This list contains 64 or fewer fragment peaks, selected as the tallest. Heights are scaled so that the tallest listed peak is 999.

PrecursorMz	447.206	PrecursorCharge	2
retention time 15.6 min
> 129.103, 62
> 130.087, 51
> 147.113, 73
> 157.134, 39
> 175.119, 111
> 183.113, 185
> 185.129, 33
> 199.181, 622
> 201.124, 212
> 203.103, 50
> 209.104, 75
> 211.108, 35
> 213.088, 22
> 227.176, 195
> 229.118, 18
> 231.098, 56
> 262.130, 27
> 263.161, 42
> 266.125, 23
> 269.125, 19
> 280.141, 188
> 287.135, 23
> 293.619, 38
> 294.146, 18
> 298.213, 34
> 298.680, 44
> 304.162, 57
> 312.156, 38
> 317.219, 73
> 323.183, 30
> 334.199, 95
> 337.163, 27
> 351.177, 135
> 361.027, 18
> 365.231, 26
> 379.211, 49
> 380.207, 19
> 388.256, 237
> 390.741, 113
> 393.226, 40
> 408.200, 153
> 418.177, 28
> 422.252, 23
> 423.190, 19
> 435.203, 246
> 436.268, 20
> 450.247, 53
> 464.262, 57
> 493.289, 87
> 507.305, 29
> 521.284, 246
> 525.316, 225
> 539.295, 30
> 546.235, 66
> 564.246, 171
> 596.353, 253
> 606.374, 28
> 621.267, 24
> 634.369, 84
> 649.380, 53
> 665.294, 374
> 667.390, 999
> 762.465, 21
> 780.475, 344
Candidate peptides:
#1 EVTEMER	0.99
Modified residues: none
Theoretical neutral mass: 892.3960 Da
Backbone bonds with an ion: 5 of 6
Precursor neutral mass: 892.397 Da
Order taken from the database: E1-V2
Peak annotations: y5 665.294; y3 435.203; a2 201.124; y4 564.246; y1 175.119; y4-H2O 546.235; y2 304.162; b3-H2O 312.156; b2-H2O 211.108; y3-NH3 418.177; y2-NH3 287.135; b2 229.118
Apparently also in the isolation window: ILAAHAGLK (2+), giving y1 147.113; b2 227.176; b3 298.213; y3 317.219; y4 388.256; y5 525.316; y6 596.353; b7 634.369; y7 667.390; y8 780.475

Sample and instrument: Sample organism: Moorella thermoacetica ATCC 39073. Conditions of this sample: strain: ATCC 39073. The sample was digested using trypsin. Instrument: Orbitrap Fusion Lumos (fragmentation by HCD).